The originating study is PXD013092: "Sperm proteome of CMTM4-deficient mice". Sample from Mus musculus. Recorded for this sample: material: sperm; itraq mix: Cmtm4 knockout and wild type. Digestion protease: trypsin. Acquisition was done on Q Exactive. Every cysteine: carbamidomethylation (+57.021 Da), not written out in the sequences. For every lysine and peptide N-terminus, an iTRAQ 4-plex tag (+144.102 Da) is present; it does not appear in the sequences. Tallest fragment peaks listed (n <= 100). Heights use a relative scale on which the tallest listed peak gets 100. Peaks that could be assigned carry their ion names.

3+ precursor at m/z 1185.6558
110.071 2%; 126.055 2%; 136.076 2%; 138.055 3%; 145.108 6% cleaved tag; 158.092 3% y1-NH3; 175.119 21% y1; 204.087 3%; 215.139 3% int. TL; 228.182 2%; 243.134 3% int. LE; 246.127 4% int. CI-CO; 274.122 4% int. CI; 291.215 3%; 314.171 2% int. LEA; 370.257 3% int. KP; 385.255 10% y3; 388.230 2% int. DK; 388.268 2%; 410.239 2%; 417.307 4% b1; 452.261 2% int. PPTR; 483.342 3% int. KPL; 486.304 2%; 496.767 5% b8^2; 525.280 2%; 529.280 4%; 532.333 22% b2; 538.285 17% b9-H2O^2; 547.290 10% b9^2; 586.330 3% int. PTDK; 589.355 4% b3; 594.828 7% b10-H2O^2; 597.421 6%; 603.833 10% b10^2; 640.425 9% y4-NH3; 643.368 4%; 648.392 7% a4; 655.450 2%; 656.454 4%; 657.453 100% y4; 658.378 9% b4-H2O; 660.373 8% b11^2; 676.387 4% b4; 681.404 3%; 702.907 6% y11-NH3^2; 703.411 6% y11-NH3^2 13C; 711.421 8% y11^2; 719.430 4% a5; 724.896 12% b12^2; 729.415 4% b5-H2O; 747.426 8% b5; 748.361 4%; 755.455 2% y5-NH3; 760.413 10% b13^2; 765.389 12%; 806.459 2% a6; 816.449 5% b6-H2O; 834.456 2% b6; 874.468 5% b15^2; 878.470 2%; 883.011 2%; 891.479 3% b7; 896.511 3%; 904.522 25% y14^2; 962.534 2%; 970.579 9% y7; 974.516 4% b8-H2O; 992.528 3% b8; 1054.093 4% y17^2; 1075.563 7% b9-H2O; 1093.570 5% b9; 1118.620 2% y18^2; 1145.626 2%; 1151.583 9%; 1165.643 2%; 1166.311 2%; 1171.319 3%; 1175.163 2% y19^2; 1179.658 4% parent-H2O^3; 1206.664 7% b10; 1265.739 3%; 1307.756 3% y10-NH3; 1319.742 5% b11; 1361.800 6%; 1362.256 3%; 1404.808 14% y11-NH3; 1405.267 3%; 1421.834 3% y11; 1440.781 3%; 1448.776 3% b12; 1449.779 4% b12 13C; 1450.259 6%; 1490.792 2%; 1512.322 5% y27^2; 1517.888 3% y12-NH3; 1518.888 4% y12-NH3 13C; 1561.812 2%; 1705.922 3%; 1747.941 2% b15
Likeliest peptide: KDGSASGTTLLEALDCILPPTRPTDKPLR (0.99)
PTMs: only the fixed ones
Calculated monoisotopic mass: 3553.9503 Da
Precursor error: -1.3 ppm
Intensity explained: 79%
Cleavages seen: 19 of 28
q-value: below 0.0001
Measured neutral mass: 3553.946 Da
Order not shown by the fragments: L14-D15, C16-L18, P19-R22, P23-D25, P27-L28